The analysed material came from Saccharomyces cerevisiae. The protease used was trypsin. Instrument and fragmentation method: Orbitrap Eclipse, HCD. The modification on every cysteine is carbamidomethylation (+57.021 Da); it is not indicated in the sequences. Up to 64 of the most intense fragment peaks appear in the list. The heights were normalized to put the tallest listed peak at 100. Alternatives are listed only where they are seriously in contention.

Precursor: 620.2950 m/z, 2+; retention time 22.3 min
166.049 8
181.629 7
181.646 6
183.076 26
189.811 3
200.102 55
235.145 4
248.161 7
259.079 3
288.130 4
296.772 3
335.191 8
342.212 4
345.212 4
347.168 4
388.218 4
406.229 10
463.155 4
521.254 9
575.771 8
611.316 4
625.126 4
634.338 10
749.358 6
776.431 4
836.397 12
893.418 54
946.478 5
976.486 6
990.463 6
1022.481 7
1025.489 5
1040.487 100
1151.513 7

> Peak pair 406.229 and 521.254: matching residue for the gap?
Difference 115.025, in line with aspartate (D) (residue mass 115.027).

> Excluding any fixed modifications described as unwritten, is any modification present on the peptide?
The answer is no.

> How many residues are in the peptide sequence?
Length: 12 residues.

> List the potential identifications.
{"AQFGSDLDASTK": 0.99}

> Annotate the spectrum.
248.16 -> y(2); 335.19 -> y(3); 406.23 -> y(4); 521.25 -> y(5); 634.34 -> y(6); 749.36 -> y(7); 836.40 -> y(8); 893.42 -> y(9); 1040.49 -> y(10); 200.10 -> b(2); 347.17 -> b(3); 388.22 -> y(4)-H2O; 1022.48 -> y(10)-H2O; 1151.51 -> y(11)-NH3; 575.77 -> y(11)-H2O^2; 183.08 -> b(2)-NH3